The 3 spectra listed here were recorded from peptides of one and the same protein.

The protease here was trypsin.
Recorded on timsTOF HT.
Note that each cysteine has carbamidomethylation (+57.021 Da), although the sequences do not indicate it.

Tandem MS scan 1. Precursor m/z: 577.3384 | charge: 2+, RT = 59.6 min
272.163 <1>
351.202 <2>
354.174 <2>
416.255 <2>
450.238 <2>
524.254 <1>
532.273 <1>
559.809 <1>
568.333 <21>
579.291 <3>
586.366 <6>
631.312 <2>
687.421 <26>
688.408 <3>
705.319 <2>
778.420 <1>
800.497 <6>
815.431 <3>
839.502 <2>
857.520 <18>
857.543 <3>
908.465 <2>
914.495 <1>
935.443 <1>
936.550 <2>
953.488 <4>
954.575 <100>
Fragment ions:
- y3+ +IQR, 416.255
- y5+ +GL, 586.366
- y6+ +T, 687.421
- y7+ +I, 800.497
- y8+ +G, 857.520
- y9+ +P, 954.575
- b4+, 354.174
- y8-H2O+, 839.502
- y9-H2O+, 936.550
- b5-NH3+, 450.238
- precursor-H2O++, 568.333
Assignment: QAPGITGLIQR 0.99

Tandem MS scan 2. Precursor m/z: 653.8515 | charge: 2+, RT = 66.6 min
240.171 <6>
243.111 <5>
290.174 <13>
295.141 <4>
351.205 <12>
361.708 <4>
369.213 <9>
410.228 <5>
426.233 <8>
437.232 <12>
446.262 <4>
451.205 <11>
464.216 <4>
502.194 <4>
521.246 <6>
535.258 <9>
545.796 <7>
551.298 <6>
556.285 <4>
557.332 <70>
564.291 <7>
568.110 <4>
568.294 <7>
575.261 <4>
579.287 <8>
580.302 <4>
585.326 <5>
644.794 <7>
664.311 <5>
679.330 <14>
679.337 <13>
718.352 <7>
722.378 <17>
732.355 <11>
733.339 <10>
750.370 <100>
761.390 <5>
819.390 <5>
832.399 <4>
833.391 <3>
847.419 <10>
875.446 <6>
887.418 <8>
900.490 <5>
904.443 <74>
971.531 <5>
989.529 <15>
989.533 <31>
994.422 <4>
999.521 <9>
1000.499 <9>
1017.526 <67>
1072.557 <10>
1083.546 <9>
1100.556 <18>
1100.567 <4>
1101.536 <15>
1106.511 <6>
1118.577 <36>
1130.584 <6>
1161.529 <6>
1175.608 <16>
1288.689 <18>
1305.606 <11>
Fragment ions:
- y3+ +TGL, 290.174
- y6+ +PGI, 557.332
- b3+ +WLH, 437.232
- b5+ +NQ, 679.330
- b6+ +A, 750.370
- b7+ +P, 847.419
- b8+ +G, 904.443
- b9+ +I, 1017.526
- b10+ +T, 1118.577
- b11+ +G, 1175.608
- y10-H2O+, 989.529
- b6-H2O+, 732.355
- b6-NH3+, 733.339
- b8-NH3+, 887.418
- b9-H2O+, 999.521
- b9-NH3+, 1000.499
- b10-H2O+, 1100.567
- b10-NH3+, 1101.536
- b11-H2O++, 579.287
- a6+, 722.378
- a9+, 989.533
- internal NQ, 243.111
- internal PGIT, 369.213
- internal PGITG, 426.233
- internal HNQA, 451.205
Assignment: WLHNQAPGITGL 0.99

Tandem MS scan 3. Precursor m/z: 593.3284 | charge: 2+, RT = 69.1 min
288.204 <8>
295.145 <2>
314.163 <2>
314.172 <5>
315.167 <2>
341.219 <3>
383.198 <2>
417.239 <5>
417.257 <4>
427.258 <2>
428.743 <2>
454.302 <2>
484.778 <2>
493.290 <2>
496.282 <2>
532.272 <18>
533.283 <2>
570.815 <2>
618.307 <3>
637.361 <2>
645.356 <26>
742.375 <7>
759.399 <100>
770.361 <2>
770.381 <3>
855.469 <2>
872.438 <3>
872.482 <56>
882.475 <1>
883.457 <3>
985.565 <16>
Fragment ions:
- y2+ +IR, 288.204
- y3+ +E, 417.239
- y4+ +D, 532.272
- y5+ +L, 645.356
- y6+ +N, 759.399
- y7+ +L, 872.482
- y8+ +I, 985.565
- y8++, 493.290
- b3+ +AEI, 314.172
- b4+ +L, 427.258
- y6-NH3+, 742.375
- y8-NH3++, 484.778
- b6-NH3+, 637.361
- internal ILN, 341.219
- internal ILNL, 454.302
Assignment: AEILNLDEIR 0.99

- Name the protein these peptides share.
  Uncharacterized protein (A0A6M4B741, Pseudomonas phage).

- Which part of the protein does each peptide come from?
  WLHNQAPGITGL (16-27), QAPGITGLIQR (20-30), AEILNLDEIR (118-127).

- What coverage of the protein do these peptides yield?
  5%, that is 25 of 504 residues.